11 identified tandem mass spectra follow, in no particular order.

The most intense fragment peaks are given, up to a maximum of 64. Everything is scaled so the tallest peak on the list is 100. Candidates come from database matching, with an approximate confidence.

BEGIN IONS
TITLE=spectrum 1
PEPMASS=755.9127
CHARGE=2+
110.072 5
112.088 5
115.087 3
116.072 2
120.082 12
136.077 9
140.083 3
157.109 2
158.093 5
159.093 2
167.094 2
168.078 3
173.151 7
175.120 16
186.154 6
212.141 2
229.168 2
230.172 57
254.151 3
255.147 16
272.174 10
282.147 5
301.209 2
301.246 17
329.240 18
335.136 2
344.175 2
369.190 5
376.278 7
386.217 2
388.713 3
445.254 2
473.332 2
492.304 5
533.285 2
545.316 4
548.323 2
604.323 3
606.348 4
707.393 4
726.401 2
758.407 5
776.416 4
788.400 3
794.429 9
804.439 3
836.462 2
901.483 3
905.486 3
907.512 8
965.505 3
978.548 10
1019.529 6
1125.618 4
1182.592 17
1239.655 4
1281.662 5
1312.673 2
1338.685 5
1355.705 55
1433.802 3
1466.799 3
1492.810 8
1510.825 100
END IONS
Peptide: [+229.1629]-VYNTSLAFNPR (99%)
Protein: Carbon-nitrogen hydrolase family protein (nit, Q0KCK5) | Location: 103-113 | Precursor neutral mass: 1509.811 Da
Identified fragments:
m/z 112.088: R-NH3 immonium
m/z 120.082: F immonium
m/z 136.077: Y immonium
m/z 157.109: y(1)-H2O
m/z 158.093: y(1)-NH3
m/z 175.120: y(1)
m/z 230.172: intact tag
m/z 255.147: y(2)-NH3
m/z 272.174: y(2)
m/z 301.246: a(1)
m/z 329.240: b(1)
m/z 369.190: y(3)-NH3
m/z 386.217: y(3)
m/z 492.304: b(2)
m/z 533.285: y(4)
m/z 604.323: y(5)
m/z 606.348: b(3)
m/z 707.393: b(4)
m/z 776.416: b(5)-H2O
m/z 794.429: b(5)
m/z 804.439: y(7)
m/z 905.486: y(8)
m/z 907.512: b(6)
m/z 978.548: b(7)
m/z 1019.529: y(9)
m/z 1125.618: b(8)
m/z 1182.592: y(10)
m/z 1239.655: b(9)
m/z 1510.825: precursor

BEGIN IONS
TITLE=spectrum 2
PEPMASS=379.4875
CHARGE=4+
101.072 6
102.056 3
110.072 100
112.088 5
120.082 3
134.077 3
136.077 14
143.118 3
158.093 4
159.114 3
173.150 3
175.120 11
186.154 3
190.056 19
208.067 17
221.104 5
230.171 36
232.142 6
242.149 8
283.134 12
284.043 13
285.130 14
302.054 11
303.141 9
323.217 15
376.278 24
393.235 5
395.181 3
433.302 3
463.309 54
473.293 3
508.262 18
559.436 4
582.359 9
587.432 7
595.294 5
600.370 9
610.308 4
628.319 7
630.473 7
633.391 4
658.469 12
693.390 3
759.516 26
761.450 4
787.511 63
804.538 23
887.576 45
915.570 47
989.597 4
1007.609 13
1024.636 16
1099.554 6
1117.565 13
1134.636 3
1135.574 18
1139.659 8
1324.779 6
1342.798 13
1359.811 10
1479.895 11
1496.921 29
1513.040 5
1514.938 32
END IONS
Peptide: [+229.1629]-K[+229.1629]AEQHSK[+229.1629] (99%)
Protein: Glycine dehydrogenase (decarboxylating) (gcvP, Q0K5P3) | Location: 652-658 | Precursor neutral mass: 1513.921 Da
Identified fragments:
m/z 101.072: Q immonium
m/z 102.056: E immonium
m/z 110.072: H immonium
m/z 230.171: intact tag
m/z 376.278: y(1)
m/z 463.309: y(2)
m/z 559.436: a(1)
m/z 582.359: y(3)-H2O
m/z 587.432: b(1)
m/z 600.370: y(3)
m/z 630.473: a(2)
m/z 658.469: b(2)
m/z 759.516: a(3)
m/z 787.511: b(3)
m/z 887.576: a(4)
m/z 915.570: b(4)
m/z 1139.659: b(6)
m/z 1514.938: precursor

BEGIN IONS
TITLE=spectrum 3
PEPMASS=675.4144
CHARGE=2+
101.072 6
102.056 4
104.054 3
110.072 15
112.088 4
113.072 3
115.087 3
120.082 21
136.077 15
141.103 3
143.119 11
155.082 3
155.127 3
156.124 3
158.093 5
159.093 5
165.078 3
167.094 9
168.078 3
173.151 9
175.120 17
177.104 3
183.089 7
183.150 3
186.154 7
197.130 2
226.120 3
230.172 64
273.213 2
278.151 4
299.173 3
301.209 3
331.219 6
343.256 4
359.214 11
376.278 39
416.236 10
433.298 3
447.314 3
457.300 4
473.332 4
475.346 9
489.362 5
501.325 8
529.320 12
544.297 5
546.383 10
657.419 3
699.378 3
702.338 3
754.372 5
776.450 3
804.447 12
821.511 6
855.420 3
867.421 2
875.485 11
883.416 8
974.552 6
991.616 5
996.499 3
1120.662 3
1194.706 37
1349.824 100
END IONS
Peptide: [+229.1629]-EGLFQAVK[+229.1629] (99%)
Protein: DNA topoisomerase 4 subunit B (parE, Q0K8C2) | Location: 305-312 | Precursor neutral mass: 1348.814 Da
Identified fragments:
m/z 101.072: Q immonium
m/z 102.056: E immonium
m/z 120.082: F immonium
m/z 230.172: intact tag
m/z 299.173: QAV internal
m/z 331.219: a(1)
m/z 359.214: b(1)
m/z 376.278: y(1)
m/z 416.236: b(2)
m/z 475.346: y(2)
m/z 501.325: a(3)
m/z 529.320: b(3)
m/z 546.383: y(3)
m/z 657.419: y(4)-NH3
m/z 776.450: a(5)
m/z 804.447: b(5)
m/z 821.511: y(5)
m/z 875.485: b(6)
m/z 974.552: b(7)
m/z 991.616: y(7)
m/z 1349.824: precursor

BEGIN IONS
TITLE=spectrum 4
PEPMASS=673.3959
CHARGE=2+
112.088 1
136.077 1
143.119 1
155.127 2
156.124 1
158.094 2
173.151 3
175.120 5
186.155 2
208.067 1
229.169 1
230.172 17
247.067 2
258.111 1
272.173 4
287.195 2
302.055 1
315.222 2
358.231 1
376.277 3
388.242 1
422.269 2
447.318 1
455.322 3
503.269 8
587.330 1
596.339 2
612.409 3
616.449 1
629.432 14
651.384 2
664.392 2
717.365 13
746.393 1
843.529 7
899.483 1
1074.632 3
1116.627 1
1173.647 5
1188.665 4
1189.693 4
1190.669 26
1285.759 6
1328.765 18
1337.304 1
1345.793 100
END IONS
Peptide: [+229.1629]-GTDVDK[+229.1629]PR (99%)
Protein: Glutamine--fructose-6-phosphate aminotransferase [isomerizing] (glmS, Q0KF06) | Location: 596-603 | Precursor neutral mass: 1344.777 Da
Identified fragments:
m/z 112.088: R-NH3 immonium
m/z 158.094: y(1)-NH3
m/z 175.120: y(1)
m/z 230.172: intact tag
m/z 272.173: y(2)
m/z 287.195: b(1)
m/z 388.242: b(2)
m/z 422.269: y(5)^2
m/z 503.269: b(3)
m/z 612.409: y(3)-NH3
m/z 629.432: y(3)
m/z 664.392: precursor-H2O^2
m/z 717.365: b(5)
m/z 843.529: y(5)
m/z 1074.632: b(6)
m/z 1345.793: precursor

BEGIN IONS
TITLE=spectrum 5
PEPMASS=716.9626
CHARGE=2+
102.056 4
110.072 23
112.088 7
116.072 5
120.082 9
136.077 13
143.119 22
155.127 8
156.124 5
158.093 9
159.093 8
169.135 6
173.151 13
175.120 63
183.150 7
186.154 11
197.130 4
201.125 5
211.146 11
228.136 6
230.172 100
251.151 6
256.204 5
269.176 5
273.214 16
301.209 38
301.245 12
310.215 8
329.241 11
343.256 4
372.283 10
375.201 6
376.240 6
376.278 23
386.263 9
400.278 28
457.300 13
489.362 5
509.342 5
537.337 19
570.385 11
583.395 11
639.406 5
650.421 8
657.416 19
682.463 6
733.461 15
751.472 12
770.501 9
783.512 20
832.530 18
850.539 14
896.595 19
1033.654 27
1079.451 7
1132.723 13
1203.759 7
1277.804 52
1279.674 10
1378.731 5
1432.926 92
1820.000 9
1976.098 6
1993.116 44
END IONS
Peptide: [+229.1629]-AVHLTVPLVVR (99%)
Protein: Succinate--CoA ligase [ADP-forming] subunit beta (sucC, Q0KE75) | Location: 338-348 | Precursor neutral mass: 1431.911 Da
Identified fragments:
m/z 110.072: H immonium
m/z 112.088: R-NH3 immonium
m/z 158.093: y(1)-NH3
m/z 175.120: y(1)
m/z 230.172: intact tag
m/z 273.214: a(1)
m/z 301.209: b(1)
m/z 310.215: VPL internal
m/z 372.283: a(2)
m/z 376.240: b(5)^2
m/z 400.278: b(2)
m/z 509.342: a(3)
m/z 537.337: b(3)
m/z 583.395: y(5)
m/z 650.421: b(4)
m/z 682.463: y(6)
m/z 733.461: b(5)-H2O
m/z 751.472: b(5)
m/z 783.512: y(7)
m/z 832.530: b(6)-H2O
m/z 850.539: b(6)
m/z 896.595: y(8)
m/z 1033.654: y(9)
m/z 1132.723: y(10)
m/z 1432.926: precursor

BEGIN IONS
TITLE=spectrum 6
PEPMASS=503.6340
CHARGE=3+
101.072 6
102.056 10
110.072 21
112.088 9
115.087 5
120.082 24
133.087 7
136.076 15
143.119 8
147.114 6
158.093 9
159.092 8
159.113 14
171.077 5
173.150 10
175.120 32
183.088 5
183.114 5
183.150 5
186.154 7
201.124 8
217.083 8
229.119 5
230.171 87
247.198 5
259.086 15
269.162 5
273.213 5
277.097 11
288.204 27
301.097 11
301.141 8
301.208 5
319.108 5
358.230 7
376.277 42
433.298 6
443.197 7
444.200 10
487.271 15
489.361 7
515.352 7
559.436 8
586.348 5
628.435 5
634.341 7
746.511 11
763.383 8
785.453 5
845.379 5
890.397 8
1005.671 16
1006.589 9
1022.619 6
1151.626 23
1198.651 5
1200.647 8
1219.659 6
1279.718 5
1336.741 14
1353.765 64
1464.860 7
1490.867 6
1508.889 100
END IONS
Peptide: [+229.1629]-QEFETLRK[+229.1629] (98%)
Protein: O-linked N-acetylglucosamine transferase OGT (H16_A0376, Q0KEP5) | Location: 335-342 | Precursor neutral mass: 1507.880 Da
Identified fragments:
m/z 101.072: Q immonium
m/z 102.056: E immonium
m/z 112.088: R-NH3 immonium
m/z 120.082: F immonium
m/z 230.171: intact tag
m/z 358.230: b(1)
m/z 376.277: y(1)
m/z 487.271: b(2)
m/z 515.352: y(2)-NH3
m/z 628.435: y(3)-NH3
m/z 634.341: b(3)
m/z 746.511: y(4)
m/z 763.383: b(4)
m/z 1022.619: y(6)
m/z 1508.889: precursor

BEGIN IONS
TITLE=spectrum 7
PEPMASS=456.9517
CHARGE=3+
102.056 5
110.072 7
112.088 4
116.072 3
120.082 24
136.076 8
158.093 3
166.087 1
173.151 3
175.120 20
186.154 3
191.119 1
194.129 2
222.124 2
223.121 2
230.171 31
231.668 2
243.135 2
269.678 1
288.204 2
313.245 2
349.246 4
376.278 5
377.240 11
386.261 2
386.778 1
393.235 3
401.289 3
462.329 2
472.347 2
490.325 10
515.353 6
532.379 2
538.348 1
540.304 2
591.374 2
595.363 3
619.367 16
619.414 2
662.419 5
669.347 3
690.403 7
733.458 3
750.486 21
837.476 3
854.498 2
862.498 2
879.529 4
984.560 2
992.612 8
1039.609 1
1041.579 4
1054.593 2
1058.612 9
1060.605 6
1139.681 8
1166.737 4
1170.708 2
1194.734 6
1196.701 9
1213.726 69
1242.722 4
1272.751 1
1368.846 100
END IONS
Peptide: [+229.1629]-FIEAFK[+229.1629]R (99%)
Protein: Zinc-carboxypeptidase (H16_A1107, Q0KCM3) | Location: 297-303 | Precursor neutral mass: 1367.833 Da
Identified fragments:
m/z 102.056: E immonium
m/z 112.088: R-NH3 immonium
m/z 120.082: F immonium
m/z 158.093: y(1)-NH3
m/z 175.120: y(1)
m/z 230.171: intact tag
m/z 349.246: a(1)
m/z 377.240: b(1)
m/z 462.329: a(2)
m/z 490.325: b(2)
m/z 515.353: y(2)-NH3
m/z 532.379: y(2)
m/z 591.374: a(3)
m/z 619.367: b(3)
m/z 662.419: y(3)-NH3
m/z 690.403: b(4)
m/z 733.458: y(4)-NH3
m/z 750.486: y(4)
m/z 837.476: b(5)
m/z 862.498: y(5)-NH3
m/z 879.529: y(5)
m/z 992.612: y(6)
m/z 1166.737: a(6)
m/z 1194.734: b(6)
m/z 1368.846: precursor

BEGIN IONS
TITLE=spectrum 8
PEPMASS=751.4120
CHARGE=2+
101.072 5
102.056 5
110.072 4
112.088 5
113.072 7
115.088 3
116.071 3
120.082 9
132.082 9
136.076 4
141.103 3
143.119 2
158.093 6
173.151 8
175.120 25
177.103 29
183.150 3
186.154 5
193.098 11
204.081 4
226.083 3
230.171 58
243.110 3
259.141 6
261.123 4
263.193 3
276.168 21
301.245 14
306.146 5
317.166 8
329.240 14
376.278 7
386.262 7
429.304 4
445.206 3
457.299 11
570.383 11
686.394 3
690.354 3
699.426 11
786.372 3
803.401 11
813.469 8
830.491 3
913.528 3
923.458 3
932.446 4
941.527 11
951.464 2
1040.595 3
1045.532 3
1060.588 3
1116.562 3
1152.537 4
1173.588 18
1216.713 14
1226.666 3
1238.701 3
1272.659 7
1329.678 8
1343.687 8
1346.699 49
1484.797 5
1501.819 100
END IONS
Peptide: [+229.1629]-VGALENQVGETR (99%)
Protein: Fused uroporphyrinogen-III synthase HemD/membrane protein HemX (hemXD, Q0K7M6) | Location: 437-448 | Precursor neutral mass: 1500.809 Da
Identified fragments:
m/z 101.072: Q immonium
m/z 102.056: E immonium
m/z 112.088: R-NH3 immonium
m/z 158.093: y(1)-NH3
m/z 175.120: y(1)
m/z 230.171: intact tag
m/z 259.141: y(2)-NH3
m/z 276.168: y(2)
m/z 301.245: a(1)
m/z 329.240: b(1)
m/z 386.262: b(2)
m/z 429.304: a(3)
m/z 445.206: y(4)-NH3
m/z 457.299: b(3)
m/z 570.383: b(4)
m/z 699.426: b(5)
m/z 786.372: y(7)-NH3
m/z 803.401: y(7)
m/z 813.469: b(6)
m/z 913.528: a(7)
m/z 932.446: y(8)
m/z 941.527: b(7)
m/z 1040.595: b(8)
m/z 1045.532: y(9)
m/z 1116.562: y(10)
m/z 1173.588: y(11)
m/z 1226.666: b(10)
m/z 1501.819: precursor

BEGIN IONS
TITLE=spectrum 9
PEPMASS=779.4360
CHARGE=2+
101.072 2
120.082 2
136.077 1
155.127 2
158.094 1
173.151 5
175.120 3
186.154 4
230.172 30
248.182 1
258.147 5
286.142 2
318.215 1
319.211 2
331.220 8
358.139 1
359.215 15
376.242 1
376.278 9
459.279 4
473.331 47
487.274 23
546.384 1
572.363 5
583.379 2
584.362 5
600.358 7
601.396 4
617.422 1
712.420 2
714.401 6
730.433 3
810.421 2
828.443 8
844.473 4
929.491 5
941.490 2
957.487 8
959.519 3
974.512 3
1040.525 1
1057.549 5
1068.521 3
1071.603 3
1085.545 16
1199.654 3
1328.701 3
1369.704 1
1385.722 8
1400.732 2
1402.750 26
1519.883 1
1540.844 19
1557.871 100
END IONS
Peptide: [+229.1629]-EQINNEQPK[+229.1629] (99%)
Protein: Cytochrome c oxidase subunit 2 (ctaC, Q0KES8) | Location: 165-173 | Precursor neutral mass: 1556.857 Da
Identified fragments:
m/z 101.072: Q immonium
m/z 230.172: intact tag
m/z 331.220: a(1)
m/z 358.139: NNE internal
m/z 359.215: b(1)
m/z 376.278: y(1)
m/z 459.279: a(2)
m/z 473.331: y(2)
m/z 487.274: b(2)
m/z 572.363: a(3)
m/z 583.379: y(3)-H2O
m/z 584.362: y(3)-NH3
m/z 600.358: b(3)
m/z 601.396: y(3)
m/z 712.420: y(4)-H2O
m/z 714.401: b(4)
m/z 730.433: y(4)
m/z 828.443: b(5)
m/z 844.473: y(5)
m/z 929.491: a(6)
m/z 941.490: y(6)-NH3
m/z 957.487: b(6)
m/z 1057.549: a(7)
m/z 1068.521: b(7)-NH3
m/z 1071.603: y(7)
m/z 1085.545: b(7)
m/z 1199.654: y(8)
m/z 1557.871: precursor

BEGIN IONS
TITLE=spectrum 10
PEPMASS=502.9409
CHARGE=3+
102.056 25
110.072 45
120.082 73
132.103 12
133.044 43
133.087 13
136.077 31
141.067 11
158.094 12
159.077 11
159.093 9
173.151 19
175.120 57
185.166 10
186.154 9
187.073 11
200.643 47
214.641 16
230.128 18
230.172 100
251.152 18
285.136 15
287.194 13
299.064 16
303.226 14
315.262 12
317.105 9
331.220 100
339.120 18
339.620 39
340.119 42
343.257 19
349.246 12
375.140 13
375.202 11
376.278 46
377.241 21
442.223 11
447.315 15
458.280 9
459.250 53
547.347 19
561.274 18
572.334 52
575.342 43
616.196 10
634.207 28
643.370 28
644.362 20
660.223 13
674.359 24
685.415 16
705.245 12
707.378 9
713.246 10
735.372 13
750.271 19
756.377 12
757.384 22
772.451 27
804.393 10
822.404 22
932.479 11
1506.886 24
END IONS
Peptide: [+229.1629]-TPFC[+57.0215]SLLHFR (99%)
Precursor neutral mass: 1505.801 Da
Identified fragments:
m/z 110.072: H immonium
m/z 120.082: F immonium
m/z 133.044: C(cam) immonium
m/z 158.094: y(1)-NH3
m/z 175.120: y(1)
m/z 230.128: y(3)^2
m/z 230.172: intact tag
m/z 303.226: a(1)
m/z 331.220: b(1)
m/z 442.223: y(3)-NH3
m/z 459.250: y(3)
m/z 547.347: a(3)
m/z 572.334: y(4)
m/z 575.342: b(3)
m/z 685.415: y(5)
m/z 707.378: a(4)
m/z 735.372: b(4)
m/z 772.451: y(6)
m/z 804.393: b(5)-H2O
m/z 822.404: b(5)
m/z 932.479: y(7)

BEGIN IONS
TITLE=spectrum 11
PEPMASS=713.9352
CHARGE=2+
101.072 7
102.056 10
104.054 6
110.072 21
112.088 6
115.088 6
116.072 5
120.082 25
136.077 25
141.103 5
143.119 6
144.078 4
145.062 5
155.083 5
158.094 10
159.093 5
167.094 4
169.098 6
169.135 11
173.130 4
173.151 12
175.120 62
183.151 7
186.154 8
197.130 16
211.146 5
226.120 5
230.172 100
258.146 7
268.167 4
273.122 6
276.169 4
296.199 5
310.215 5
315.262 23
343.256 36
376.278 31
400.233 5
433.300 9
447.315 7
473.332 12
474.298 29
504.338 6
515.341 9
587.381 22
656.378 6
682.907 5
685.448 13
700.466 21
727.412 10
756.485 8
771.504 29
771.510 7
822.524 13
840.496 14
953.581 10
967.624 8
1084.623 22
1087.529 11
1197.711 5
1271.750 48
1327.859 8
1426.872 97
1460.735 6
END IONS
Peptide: [+229.1629]-LMILAPVVADR (99%)
Protein: UvrABC system protein A (uvrA1, Q0KEM1) | Location: 148-158 | Precursor neutral mass: 1425.856 Da
Identified fragments:
m/z 104.054: M immonium
m/z 112.088: R-NH3 immonium
m/z 158.094: y(1)-NH3
m/z 175.120: y(1)
m/z 230.172: intact tag
m/z 268.167: APV internal
m/z 273.122: y(2)-NH3
m/z 296.199: PVV internal
m/z 315.262: a(1)
m/z 343.256: b(1)
m/z 474.298: b(2)
m/z 587.381: b(3)
m/z 656.378: y(6)
m/z 700.466: b(4)
m/z 727.412: y(7)
m/z 771.504: b(5)
m/z 840.496: y(8)
m/z 953.581: y(9)
m/z 967.624: b(7)
m/z 1084.623: y(10)
m/z 1426.872: precursor

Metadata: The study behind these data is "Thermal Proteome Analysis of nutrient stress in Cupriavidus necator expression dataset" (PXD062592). Sample from Cupriavidus necator H16. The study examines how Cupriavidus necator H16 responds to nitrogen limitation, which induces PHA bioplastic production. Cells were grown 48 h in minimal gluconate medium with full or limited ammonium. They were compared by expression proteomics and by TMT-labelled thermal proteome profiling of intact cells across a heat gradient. Digestion enzyme: trypsin. The instrument was Q Exactive. Where isotope peaks gave a fragment's charge, it was converted to its singly charged m/z.